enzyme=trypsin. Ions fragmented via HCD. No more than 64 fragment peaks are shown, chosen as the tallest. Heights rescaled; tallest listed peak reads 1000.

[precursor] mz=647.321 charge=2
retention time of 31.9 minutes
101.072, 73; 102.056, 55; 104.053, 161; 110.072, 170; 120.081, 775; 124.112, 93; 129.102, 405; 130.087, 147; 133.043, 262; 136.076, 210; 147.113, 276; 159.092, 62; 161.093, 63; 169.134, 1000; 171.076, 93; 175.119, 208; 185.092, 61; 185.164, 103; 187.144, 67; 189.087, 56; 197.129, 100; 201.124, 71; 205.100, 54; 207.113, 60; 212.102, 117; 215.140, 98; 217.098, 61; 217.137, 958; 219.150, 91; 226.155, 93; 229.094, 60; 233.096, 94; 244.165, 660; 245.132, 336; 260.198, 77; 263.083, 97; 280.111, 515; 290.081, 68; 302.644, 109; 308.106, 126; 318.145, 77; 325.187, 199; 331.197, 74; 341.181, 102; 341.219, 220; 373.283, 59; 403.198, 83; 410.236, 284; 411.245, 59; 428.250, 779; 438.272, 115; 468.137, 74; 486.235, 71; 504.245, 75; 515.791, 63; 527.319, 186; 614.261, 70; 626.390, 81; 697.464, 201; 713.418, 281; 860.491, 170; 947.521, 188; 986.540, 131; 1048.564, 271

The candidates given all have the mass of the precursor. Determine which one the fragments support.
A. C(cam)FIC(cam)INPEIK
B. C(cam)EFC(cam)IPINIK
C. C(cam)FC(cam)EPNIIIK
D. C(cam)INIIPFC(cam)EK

The answer is C. b and y ions that find a matching peak: 5 for A, 4 for B, 7 for C and 1 for D.

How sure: near certain, 99%
Explained peaks: 102.056 -> E immonium, 120.081 -> F immonium, 129.102 -> y1-H2O+, 130.087 -> y1-NH3+, 133.043 -> a1+, 147.113 -> y1+, 260.198 -> y2+, 280.111 -> a2+, 308.106 -> b2+, 325.187 -> int. PNI, 341.219 -> int. NII, 373.283 -> y3+, 438.272 -> int. PNII, 468.137 -> b3+, 697.464 -> y6+, 986.540 -> y8+
Probable co-eluting peptide: IMTSFSVVPSPK/2 at m/z 646.85, with 244.165 -> y2+, 245.132 -> b2+, 331.197 -> y3+, 428.250 -> y4+, 527.319 -> y5+, 626.390 -> y6+, 713.418 -> y7+, 860.491 -> y8+, 947.521 -> y9+, 1048.564 -> y10+